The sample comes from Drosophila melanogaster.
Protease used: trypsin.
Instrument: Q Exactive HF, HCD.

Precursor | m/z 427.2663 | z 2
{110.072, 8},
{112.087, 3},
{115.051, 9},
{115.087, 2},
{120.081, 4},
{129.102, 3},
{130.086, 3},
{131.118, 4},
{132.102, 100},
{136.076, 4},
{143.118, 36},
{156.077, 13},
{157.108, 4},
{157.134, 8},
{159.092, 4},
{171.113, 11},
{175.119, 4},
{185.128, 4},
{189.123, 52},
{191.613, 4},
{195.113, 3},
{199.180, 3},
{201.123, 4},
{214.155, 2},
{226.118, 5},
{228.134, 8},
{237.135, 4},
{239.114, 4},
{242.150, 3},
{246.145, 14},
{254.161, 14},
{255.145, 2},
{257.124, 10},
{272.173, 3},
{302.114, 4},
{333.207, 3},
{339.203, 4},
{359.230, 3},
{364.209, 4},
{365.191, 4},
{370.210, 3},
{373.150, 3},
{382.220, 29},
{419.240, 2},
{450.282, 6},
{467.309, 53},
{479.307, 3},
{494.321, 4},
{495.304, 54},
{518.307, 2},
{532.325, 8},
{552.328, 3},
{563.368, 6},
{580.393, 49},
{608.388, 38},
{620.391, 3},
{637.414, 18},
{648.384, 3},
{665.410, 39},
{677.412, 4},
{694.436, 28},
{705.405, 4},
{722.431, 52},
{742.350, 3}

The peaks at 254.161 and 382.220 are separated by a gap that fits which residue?
The peaks are 128.059 apart, matching glutamine (Q) with residue mass 128.059.

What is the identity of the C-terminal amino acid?
Leucine or isoleucine (L/I)

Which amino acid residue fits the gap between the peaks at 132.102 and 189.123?
Delta = 57.021; match: glycine (G) (residue mass 57.021).

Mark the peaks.
132.102 y1 +L, 189.123 y2 +G, 246.145 y3 +G, 359.230 y4 +L, 254.161 b2 +RP, 382.220 b3 +Q, 495.304 b4 +I, 608.388 b5 +L, 665.410 b6 +G, 333.207 b6++, 722.431 b7 +G, 171.113 y2-H2O, 228.134 y3-H2O, 237.135 b2-NH3, 364.209 b3-H2O, 365.191 b3-NH3, 648.384 b6-NH3, 705.405 b7-NH3, 467.309 a4, 580.393 a5, 637.414 a6, 694.436 a7, 115.051 internal-GG, 214.155 internal-QI-CO, 226.118 internal-PQ, 242.150 internal-QI, 339.203 internal-PQI, 112.087 Imm-R-NH3

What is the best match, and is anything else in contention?
RPQILGGL 99%

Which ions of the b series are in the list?
b2, b3, b4, b5, b6 and b7.

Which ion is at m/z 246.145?
The peak at m/z 246.145 comes from y3, that is, the last 3 residues (GGL), charge 1+.

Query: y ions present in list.
y1, y2, y3 and y4.

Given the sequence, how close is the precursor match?
By calculation the m/z is 427.2663, which means an error of -0.1 ppm.